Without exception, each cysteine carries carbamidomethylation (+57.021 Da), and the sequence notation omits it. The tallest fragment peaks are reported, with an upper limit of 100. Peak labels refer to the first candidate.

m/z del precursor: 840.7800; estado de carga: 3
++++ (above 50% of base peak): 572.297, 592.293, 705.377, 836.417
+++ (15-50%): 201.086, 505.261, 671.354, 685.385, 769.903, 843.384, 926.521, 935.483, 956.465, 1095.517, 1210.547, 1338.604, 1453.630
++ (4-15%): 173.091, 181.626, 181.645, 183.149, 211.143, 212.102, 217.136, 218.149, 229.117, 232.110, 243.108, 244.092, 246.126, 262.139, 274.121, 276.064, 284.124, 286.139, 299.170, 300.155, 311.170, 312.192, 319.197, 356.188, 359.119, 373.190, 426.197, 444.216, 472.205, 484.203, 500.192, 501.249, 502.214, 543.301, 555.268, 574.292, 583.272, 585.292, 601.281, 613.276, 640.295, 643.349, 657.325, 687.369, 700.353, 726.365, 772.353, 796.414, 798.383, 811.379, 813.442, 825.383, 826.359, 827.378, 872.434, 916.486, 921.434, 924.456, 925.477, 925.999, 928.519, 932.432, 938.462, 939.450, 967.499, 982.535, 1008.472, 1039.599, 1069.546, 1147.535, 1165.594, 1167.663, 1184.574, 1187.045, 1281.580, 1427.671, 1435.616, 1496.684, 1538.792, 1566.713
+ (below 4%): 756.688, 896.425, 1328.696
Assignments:
m/z 262.14: y2
m/z 685.39: y6
m/z 813.44: y7
m/z 926.52: y8
m/z 1039.60: y9
m/z 1167.66: y10
m/z 1538.79: y13
m/z 769.90: y13^2+
m/z 274.12: b2
m/z 373.19: b3
m/z 501.25: b4
m/z 671.35: b6
m/z 982.54: b9
m/z 796.41: y7-NH3
m/z 916.49: y16-H2O^2+
m/z 555.27: b5-NH3
m/z 246.13: a2
m/z 299.17: internal VQA
m/z 311.17: internal PNV
m/z 312.19: internal PLT
m/z 426.20: internal PNVD
m/z 500.19: internal PNCQ
m/z 613.28: internal PNCQI
ID: CIVQAVPLTPNCQILQLPNVDK
Estimated confidence: secure, 99%
Elemental formula: C110H186N30O33S2
Theoretical neutral mass: 2519.3240 Da
Precursor mass error: -2.3 ppm
Intensity explained: 21%
Bonds covered: 11 of 21
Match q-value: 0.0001
Source protein: Protein translocation protein SEC63 (SEC63, P14906)
Position in protein: 358-379

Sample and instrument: The material is from Saccharomyces cerevisiae. Vacuole isolation from stationary-phase cells; digestion with the Preomics iST kit; label-free DDA on an Orbitrap Eclipse with FAIMS (-45/-65 V); Proteome Discoverer search against UniProt yeast, 1% FDR. Conditions of this sample: strain: BY4741; material: isolated vacuoles; genotype: vps35 deletion; time: stationary phase. Digestion: trypsin. Run on Orbitrap Eclipse, fragmented with HCD.